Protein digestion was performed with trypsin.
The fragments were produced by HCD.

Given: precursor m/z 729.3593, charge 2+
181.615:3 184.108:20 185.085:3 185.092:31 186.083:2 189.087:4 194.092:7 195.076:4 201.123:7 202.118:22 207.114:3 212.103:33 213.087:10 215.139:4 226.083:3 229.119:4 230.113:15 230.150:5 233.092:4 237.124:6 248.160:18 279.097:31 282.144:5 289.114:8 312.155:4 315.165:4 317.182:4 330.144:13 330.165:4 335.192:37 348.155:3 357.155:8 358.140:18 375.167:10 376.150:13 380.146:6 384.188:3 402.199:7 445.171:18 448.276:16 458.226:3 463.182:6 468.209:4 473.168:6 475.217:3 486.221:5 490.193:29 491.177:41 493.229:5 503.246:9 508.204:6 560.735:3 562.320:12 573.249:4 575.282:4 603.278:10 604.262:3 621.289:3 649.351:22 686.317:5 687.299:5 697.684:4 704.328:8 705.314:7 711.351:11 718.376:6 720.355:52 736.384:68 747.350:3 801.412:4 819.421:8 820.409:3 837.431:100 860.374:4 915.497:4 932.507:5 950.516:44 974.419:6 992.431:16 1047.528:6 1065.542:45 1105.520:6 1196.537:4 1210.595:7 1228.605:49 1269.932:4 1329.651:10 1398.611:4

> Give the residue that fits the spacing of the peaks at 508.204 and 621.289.
The separation is 113.085, consistent with leucine or isoleucine (L/I) at residue mass 113.084.

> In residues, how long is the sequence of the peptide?
Peptide length = 13 residues.

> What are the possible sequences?
QTYDLTSSNLSTK (99%)

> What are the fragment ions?
189.087 (TS internal), 201.123 (LS internal), 202.118 (a2), 212.103 (b2-H2O), 213.087 (b2-NH3), 215.139 (LT internal), 229.119 (DL internal), 230.113 (b2), 230.150 (y2-H2O), 248.160 (y2), 279.097 (YD internal), 289.114 (SSN internal), 312.155 (DLT-H2O internal), 315.165 (SNL internal), 317.182 (y3-H2O), 330.165 (DLT internal), 335.192 (y3), 375.167 (b3-H2O), 376.150 (b3-NH3), 380.146 (TYD internal), 402.199 (SSNL internal), 448.276 (y4), 490.193 (b4-H2O), 491.177 (b4-NH3), 493.229 (TYDL internal), 508.204 (b4), 562.320 (y5), 603.278 (b5-H2O), 604.262 (b5-NH3), 621.289 (b5), 649.351 (y6), 704.328 (b6-H2O), 705.314 (b6-NH3), 718.376 (y7-H2O), 720.355 (precursor-H2O++), 736.384 (y7), 819.421 (y8-H2O), 820.409 (y8-NH3), 837.431 (y8), 932.507 (y9-H2O), 950.516 (y9), 992.431 (b9-H2O), 1047.528 (y10-H2O), 1065.542 (y10), 1105.520 (b10-H2O), 1210.595 (y11-H2O), 1228.605 (y11), 1329.651 (y12)